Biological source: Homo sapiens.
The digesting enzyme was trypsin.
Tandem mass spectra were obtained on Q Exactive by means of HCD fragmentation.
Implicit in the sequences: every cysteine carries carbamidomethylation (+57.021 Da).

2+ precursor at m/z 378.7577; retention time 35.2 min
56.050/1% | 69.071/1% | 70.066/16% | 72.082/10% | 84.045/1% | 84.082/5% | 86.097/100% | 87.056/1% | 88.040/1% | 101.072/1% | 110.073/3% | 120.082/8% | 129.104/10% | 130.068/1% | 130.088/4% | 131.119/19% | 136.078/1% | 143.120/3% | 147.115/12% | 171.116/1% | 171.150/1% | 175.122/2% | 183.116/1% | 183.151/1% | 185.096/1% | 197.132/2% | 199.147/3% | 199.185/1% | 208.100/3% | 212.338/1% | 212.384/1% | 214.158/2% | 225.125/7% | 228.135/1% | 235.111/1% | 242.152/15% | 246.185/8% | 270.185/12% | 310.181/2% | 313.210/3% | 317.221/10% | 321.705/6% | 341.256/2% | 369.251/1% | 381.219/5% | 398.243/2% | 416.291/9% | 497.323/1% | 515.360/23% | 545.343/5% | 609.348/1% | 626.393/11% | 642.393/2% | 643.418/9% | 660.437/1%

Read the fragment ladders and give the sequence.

The precursor has m/z 378.7577 and charge 2+, which gives a neutral mass of 755.501 Da.

From the C-terminus, the y series, with water plus one proton (19.018) as its origin:
y1 147.115: +128.097 = K
y2 246.185: +99.070 = V
y3 317.221: +71.036 = A
y4 416.291: +99.070 = V
y5 515.360: +99.069 = V
y6 643.418: +128.058 = Q
Remainder from the last y ion to MH+: 113.09 = L/I

With a calculated mass of 755.491 Da, LQVVAVK is the matched peptide. The masses do not tell L from I, so that choice is not read from the ladders.

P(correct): 0.99
Peaks accounted for: 147.115 y1+ +K, 246.185 y2+ +V, 317.221 y3+ +A, 416.291 y4+ +V, 515.360 y5+ +V, 643.418 y6+ +Q, 242.152 b2+ +LQ, 129.104 y1-H2O+, 130.088 y1-NH3+, 626.393 y6-NH3+, 225.125 b2-NH3+, 214.158 a2+, 143.120 int(VA-CO), 171.116 int(VA), 171.150 int(VV-CO), 199.147 int(VV), 228.135 int(QV), 270.185 int(VVA), 369.251 int(VVAV), 398.243 int(QVVA), 72.082 Imm-V, 84.045 Imm-Q-NH3, 84.082 Imm-K-NH3, 86.097 Imm-L/I, 101.072 Imm-Q